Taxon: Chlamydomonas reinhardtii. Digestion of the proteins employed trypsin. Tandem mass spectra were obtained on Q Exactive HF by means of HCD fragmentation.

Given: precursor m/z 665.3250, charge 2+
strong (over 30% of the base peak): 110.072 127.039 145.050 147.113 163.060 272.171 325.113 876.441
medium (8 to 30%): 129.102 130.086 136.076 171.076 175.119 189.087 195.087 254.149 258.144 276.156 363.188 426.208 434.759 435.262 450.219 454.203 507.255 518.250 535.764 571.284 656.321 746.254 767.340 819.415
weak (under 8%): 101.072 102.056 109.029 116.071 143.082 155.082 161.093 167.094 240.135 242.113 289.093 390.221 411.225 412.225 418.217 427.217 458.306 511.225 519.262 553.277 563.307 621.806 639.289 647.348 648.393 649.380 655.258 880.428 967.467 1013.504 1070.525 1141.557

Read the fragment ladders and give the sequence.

From precursor m/z 665.3250 and charge 2+, the neutral mass comes to 1328.635 Da.

y ions in order from the C-terminus, measured from water plus a proton (19.018):
y1 147.113: +128.095 = K
y2 276.156: +129.043 = E
y3 363.188: +87.032 = S
y4 450.219: +87.031 = S
y5 563.307: +113.088 = L/I
y? 819.415: +256.108 = possibly Q + Q
y? 876.441: +57.026 = G
y? 1013.504: +137.063 = H
y? 1070.525: +57.021 = G
y? 1141.557: +71.032 = A
MH+ exceeds the last y ion by 188.09, corresponding to a gap, perhaps S + T

Starting from a proton (1.007), the b series reads from the N-terminus:
b2 189.087: +188.080 = a gap, perhaps G + M, or S + T
b? 454.203: +265.116 = a gap, perhaps H + Q
b? 511.225: +57.022 = G
b? 639.289: +128.064 = a gap, perhaps Q, or A + G
b? 767.340: +128.051 = Q
b? 880.428: +113.088 = L/I
b? 967.467: +87.039 = S
End of the b ladder to MH+ - H2O: 344.17 = unidentified residues

Partial sequence: {188.080}AGHG{128.064}QLSSEK. Any L could be I.

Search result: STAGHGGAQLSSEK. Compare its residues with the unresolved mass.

ST accounts for the 188.080 gap (calc. 188.080).
GA accounts for the 128.064 gap (calc. 128.059).
The peptide's calculated mass is 1328.632 Da.

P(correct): 0.99
Interpreted peaks:
mz,ion
101.072,imm. Q
102.056,imm. E
110.072,imm. H
129.102,y1-H2O
130.086,y1-NH3
147.113,y1
161.093,a2
171.076,b2-H2O
189.087,b2
242.113,b3-H2O
258.144,y2-H2O
276.156,y2
363.188,y3
426.208,a5
450.219,y4
454.203,b5
507.255,y10++
511.225,b6
535.764,y11++
563.307,y5
571.284,y12++
621.806,y13++
639.289,b8
656.321,precursor-H2O++
767.340,b9
819.415,y8
876.441,y9
880.428,b10
967.467,b11
1013.504,y10
1070.525,y11
1141.557,y12